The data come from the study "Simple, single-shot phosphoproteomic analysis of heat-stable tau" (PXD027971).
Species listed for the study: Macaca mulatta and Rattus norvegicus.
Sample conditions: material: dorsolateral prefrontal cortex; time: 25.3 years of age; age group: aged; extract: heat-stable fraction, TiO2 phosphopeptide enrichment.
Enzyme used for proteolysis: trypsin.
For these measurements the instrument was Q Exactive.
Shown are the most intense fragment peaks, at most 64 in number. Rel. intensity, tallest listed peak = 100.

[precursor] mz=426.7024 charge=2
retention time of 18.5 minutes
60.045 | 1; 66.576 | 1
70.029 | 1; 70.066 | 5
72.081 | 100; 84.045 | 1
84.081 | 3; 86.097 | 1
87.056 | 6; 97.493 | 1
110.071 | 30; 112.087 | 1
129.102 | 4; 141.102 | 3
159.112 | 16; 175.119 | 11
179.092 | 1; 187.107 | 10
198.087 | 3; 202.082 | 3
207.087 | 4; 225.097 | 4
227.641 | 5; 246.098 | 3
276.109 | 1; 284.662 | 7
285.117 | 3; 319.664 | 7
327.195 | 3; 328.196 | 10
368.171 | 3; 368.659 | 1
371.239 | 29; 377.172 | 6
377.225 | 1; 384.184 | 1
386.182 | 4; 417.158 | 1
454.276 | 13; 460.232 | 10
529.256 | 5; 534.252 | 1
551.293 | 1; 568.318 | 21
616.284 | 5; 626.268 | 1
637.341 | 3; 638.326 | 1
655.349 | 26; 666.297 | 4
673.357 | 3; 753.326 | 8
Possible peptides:
* VSNT(ph)PVR	firm
Molecular formula: C32H58N11O14P
Intensity explained: 68%
Observed mass: 851.390 Da
Order not shown by the fragments: N3-T4, P5-V6
Labelled peaks:
72.081: immonium V
371.239: y3
655.349: y6-H3PO4
568.318: y5-H3PO4
159.112: a2
454.276: y4-H3PO4
175.119: y1
187.107: b2
753.326: y6
284.662: y5-H3PO4(2+)
87.056: immonium N
377.172: y6(2+)
70.066: immonium P
227.641: y4-H3PO4(2+)
666.297: y5
202.082: int SN
60.045: immonium S
384.184: b4-H3PO4
112.087: immonium R-NH3